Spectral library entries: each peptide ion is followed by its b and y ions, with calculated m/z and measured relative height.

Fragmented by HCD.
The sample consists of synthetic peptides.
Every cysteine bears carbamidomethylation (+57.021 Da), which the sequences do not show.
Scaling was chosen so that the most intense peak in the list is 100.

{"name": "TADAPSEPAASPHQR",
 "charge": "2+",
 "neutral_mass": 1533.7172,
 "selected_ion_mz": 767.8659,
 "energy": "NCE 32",
 "data": {"173.092": [11, "b2"], "288.119": [42, "b3"], "359.156": [15, "b4"], "432.228": [10, "y8++"], "456.209": [5, "b5"], "537.289": [19, "y4"], "588.791": [36, "y11++"], "624.321": [25, "y5"], "695.358": [8, "y6"], "766.395": [5, "y7"], "863.448": [100, "y8"], "992.491": [10, "y9"], "1079.523": [14, "y10"], "1176.576": [62, "y11"], "1362.640": [7, "y13"]}}

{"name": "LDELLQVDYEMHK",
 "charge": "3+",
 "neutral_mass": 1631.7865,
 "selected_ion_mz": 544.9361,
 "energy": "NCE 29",
 "data": {"147.113": [47, "y1"], "229.118": [82, "b2"], "284.172": [26, "y2"], "354.163": [5, "y5++"], "358.161": [100, "b3"], "415.212": [19, "y3"], "471.245": [44, "b4"], "525.240": [19, "y8++"], "544.255": [10, "y4"], "581.782": [29, "y9++"], "584.329": [5, "b5"], "638.324": [23, "y10++"], "702.845": [7, "y11++"], "707.318": [42, "y5"], "712.388": [6, "b6"], "760.359": [20, "y12++"], "822.345": [70, "y6"], "921.413": [84, "y7"], "1049.472": [35, "y8"], "1162.556": [18, "y9"]}}

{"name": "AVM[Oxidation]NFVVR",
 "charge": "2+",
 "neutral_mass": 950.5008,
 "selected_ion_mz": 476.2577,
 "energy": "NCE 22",
 "data": {"171.113": [47, "b2"], "175.119": [16, "y1"], "274.187": [15, "y2"], "318.148": [22, "b3"], "373.256": [24, "y3"], "391.205": [92, "y6++"], "432.191": [3, "b4"], "440.739": [28, "y7++"], "520.324": [14, "y4"], "579.260": [8, "b5"], "634.367": [50, "y5"], "678.328": [4, "b6"], "777.396": [4, "b7"], "781.403": [100, "y6"]}}

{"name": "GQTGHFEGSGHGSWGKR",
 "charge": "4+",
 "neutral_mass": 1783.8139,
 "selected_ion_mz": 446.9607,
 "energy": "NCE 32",
 "data": {"175.119": [39, "y1"], "186.087": [34, "b2"], "273.661": [2, "y4++"], "276.481": [4, "y7+++"], "287.135": [2, "b3"], "295.488": [3, "y8+++"], "303.214": [3, "y2"], "317.177": [3, "y5++"], "324.498": [3, "y9+++"], "343.506": [3, "y10+++"], "345.688": [14, "y6++"], "360.235": [28, "y3"], "379.167": [11, "b7++"], "414.217": [31, "y7++"], "435.543": [2, "y12+++"], "442.728": [12, "y8++"], "481.229": [64, "y13+++"], "486.244": [10, "y9++"], "500.236": [26, "y14+++"], "514.755": [64, "y10++"], "533.919": [49, "y15+++"], "546.315": [30, "y4"], "579.276": [42, "y11++"], "633.347": [31, "y5"], "652.810": [74, "y12++"], "690.368": [100, "y6"], "721.340": [6, "y13++"], "749.850": [2, "y14++"], "827.427": [5, "y7"], "971.481": [2, "y9"], "1028.502": [5, "y10"], "1157.545": [2, "y11"]}}

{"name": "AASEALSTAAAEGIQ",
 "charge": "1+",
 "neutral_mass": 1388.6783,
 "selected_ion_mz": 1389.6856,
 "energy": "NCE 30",
 "data": {"143.081": [7, "b2"], "147.076": [33, "y1"], "230.114": [7, "b3"], "260.160": [10, "y2"], "317.182": [10, "y3"], "359.156": [46, "b4"], "430.193": [85, "b5"], "446.225": [23, "y4"], "517.262": [21, "y5"], "543.277": [100, "b6"], "630.309": [38, "b7"], "659.336": [17, "y7"], "731.357": [43, "b8"], "802.394": [69, "b9"], "847.416": [7, "y9"], "873.431": [77, "b10"], "944.468": [27, "b11"], "1073.511": [13, "b12"], "1130.532": [19, "b13"]}}

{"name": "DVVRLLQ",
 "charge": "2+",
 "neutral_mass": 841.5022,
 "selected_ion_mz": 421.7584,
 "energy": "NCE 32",
 "data": {"147.076": [30, "y1"], "215.103": [11, "b2"], "260.160": [7, "y2"], "470.272": [23, "b4"], "529.346": [19, "y4"], "583.356": [16, "b5"], "628.414": [100, "y5"], "696.440": [11, "b6"]}}

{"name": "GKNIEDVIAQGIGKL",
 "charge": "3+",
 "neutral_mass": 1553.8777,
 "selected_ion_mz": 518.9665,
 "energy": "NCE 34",
 "data": {"132.102": [14, "y1"], "186.124": [100, "b2"], "215.655": [1, "y4++"], "260.197": [22, "y2"], "271.650": [1, "b5++"], "300.167": [6, "b3"], "308.195": [6, "y6++"], "317.218": [62, "y3"], "329.164": [5, "b6++"], "343.713": [5, "y7++"], "378.698": [7, "b7++"], "413.251": [12, "b4"], "430.302": [15, "y4"], "435.240": [2, "b8++"], "470.759": [2, "b9++"], "487.324": [90, "y5"], "542.293": [16, "b5"], "563.299": [2, "b11++"], "615.382": [20, "y6"], "657.320": [48, "b6"], "686.420": [82, "y7"], "756.389": [96, "b7"], "799.504": [15, "y8"], "869.473": [21, "b8"], "940.510": [6, "b9"], "1125.590": [3, "b11"]}}

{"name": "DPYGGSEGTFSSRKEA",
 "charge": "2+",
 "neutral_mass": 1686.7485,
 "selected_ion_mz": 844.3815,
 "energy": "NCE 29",
 "data": {"213.087": [11, "b2"], "347.193": [2, "y3"], "376.150": [6, "b3"], "433.172": [5, "b4"], "490.193": [5, "b5"], "503.294": [2, "y4"], "577.225": [4, "b6"], "590.326": [3, "y5"], "599.789": [1, "y11++"], "628.299": [3, "y12++"], "656.810": [13, "y13++"], "677.358": [6, "y6"], "706.268": [3, "b7"], "735.336": [2, "b14++"], "738.342": [15, "y14++"], "786.868": [100, "y15++"], "799.858": [7, "b15++"], "824.426": [7, "y7"], "864.337": [1, "b9"], "925.474": [3, "y8"], "982.495": [13, "y9"], "1111.538": [6, "y10"], "1198.570": [4, "y11"], "1255.591": [5, "y12"], "1312.613": [13, "y13"], "1475.676": [2, "y14"]}}

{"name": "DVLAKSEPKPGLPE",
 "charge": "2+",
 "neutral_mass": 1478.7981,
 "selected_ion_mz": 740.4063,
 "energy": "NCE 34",
 "data": {"148.060": [6, "y1"], "215.103": [44, "b2"], "245.113": [100, "y2"], "328.187": [36, "b3"], "358.197": [3, "y3"], "399.224": [11, "b4"], "512.271": [21, "y5"], "527.319": [2, "b5"], "541.298": [5, "y10++"], "576.817": [4, "y11++"], "614.351": [5, "b6"], "633.359": [4, "y12++"], "640.366": [2, "y6"], "682.893": [2, "y13++"], "737.419": [17, "y7"], "743.393": [8, "b7"], "866.462": [2, "y8"], "953.494": [16, "y9"], "968.541": [2, "b9"], "1081.589": [9, "y10"], "1152.626": [6, "y11"], "1235.699": [7, "b12"], "1265.710": [1, "y12"]}}

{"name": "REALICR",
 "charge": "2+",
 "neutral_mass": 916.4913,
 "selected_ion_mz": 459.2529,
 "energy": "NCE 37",
 "data": {"175.119": [100, "y1"], "286.151": [10, "b2"], "335.150": [12, "y2"], "357.188": [15, "b3"], "448.234": [14, "y3"], "470.272": [54, "b4"], "561.318": [20, "y4"], "583.356": [43, "b5"], "632.355": [52, "y5"], "743.387": [20, "b6"], "761.397": [52, "y6"]}}

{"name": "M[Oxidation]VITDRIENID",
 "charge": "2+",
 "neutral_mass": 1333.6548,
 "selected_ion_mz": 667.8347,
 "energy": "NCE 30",
 "data": {"134.045": [11, "y1"], "247.111": [42, "b2"], "360.195": [29, "b3"], "487.752": [8, "b8++"], "544.774": [26, "b9++"], "601.316": [5, "b10++"], "759.400": [5, "y6"], "845.455": [6, "b7"], "874.427": [7, "y7"], "974.498": [19, "b8"], "975.474": [57, "y8"], "1088.541": [100, "b9"], "1187.627": [5, "y10"]}}

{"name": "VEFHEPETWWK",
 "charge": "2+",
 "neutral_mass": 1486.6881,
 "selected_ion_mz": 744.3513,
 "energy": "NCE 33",
 "data": {"147.113": [31, "y1"], "229.118": [39, "b2"], "333.192": [54, "y2"], "376.187": [3, "b3"], "513.246": [30, "b4"], "519.271": [14, "y3"], "556.762": [40, "y8++"], "620.319": [18, "y4"], "630.296": [29, "y9++"], "642.288": [64, "b5"], "694.817": [8, "y10++"], "749.362": [3, "y5"], "846.414": [100, "y6"], "868.384": [5, "b7"], "969.431": [11, "b8"], "975.457": [32, "y7"], "1112.516": [18, "y8"], "1155.510": [12, "b9"], "1259.584": [8, "y9"], "1341.590": [3, "b10"], "1388.627": [1, "y10"]}}

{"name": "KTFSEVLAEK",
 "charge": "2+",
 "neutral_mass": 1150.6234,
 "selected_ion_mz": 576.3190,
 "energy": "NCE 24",
 "data": {"147.113": [16, "y1"], "230.150": [13, "b2"], "276.155": [7, "y2"], "347.193": [10, "y3"], "377.218": [3, "b3"], "460.277": [5, "y4"], "503.266": [4, "b9++"], "559.345": [9, "y5"], "688.388": [8, "y6"], "692.361": [5, "b6"], "775.420": [22, "y7"], "805.445": [10, "b7"], "876.483": [14, "b8"], "922.488": [59, "y8"], "1005.525": [25, "b9"], "1023.536": [100, "y9"]}}